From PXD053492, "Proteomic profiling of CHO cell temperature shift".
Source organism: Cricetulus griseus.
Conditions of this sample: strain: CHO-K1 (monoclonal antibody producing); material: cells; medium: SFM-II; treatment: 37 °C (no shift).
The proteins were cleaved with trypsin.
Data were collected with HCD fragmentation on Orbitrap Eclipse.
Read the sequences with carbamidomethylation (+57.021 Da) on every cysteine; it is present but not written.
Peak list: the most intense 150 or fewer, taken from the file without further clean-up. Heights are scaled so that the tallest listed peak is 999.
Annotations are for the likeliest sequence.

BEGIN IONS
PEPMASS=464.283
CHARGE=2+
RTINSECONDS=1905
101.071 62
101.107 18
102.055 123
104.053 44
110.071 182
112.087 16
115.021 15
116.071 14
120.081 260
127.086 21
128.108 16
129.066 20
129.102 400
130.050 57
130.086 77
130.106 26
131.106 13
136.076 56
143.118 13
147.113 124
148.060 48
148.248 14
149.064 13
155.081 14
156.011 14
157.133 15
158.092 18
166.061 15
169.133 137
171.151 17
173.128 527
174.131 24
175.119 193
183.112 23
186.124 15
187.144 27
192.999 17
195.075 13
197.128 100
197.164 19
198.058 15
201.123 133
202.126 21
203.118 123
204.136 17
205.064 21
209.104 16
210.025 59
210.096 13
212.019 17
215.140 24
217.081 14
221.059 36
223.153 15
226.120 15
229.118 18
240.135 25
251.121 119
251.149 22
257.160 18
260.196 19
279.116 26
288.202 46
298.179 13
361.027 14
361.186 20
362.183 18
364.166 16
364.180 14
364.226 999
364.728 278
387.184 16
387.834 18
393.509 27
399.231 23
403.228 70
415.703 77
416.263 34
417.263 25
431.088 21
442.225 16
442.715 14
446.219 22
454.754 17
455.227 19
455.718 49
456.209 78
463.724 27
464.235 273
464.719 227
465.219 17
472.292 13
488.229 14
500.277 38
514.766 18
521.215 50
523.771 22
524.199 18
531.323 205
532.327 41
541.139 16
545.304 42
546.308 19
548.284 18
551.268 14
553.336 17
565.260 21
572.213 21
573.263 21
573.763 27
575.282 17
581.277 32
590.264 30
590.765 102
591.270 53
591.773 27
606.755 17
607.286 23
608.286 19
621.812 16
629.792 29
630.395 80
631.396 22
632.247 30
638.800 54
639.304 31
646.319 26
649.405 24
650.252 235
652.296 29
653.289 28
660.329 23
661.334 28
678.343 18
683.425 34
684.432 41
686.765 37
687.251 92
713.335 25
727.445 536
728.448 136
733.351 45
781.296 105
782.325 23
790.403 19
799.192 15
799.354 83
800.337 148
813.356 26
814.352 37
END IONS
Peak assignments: 175.119 y1 | 403.228 y3 | 531.323 y4 | 630.395 y5 | 727.445 y6 | 364.226 y6(2+) | 201.123 b2 | 298.179 b3 | 158.092 y1-NH3 | 257.160 y4-H2O(2+) | 183.112 b2-H2O | 173.128 a2 | 553.336 int PVKID | 101.107 imm. K | 112.087 imm. R-NH3 | 174.131 a2+i | 202.126 b2+i | 364.728 y6(2+)+i | 532.327 y4+i | 631.396 y5+i | 728.448 y6+i
Peptide: TVPVKIDR
Probability: 98%
Monoisotopic mass: 926.5549 Da
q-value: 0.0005
Neutral mass: 926.551 Da
Order taken from the database: T1-V2, I6-D7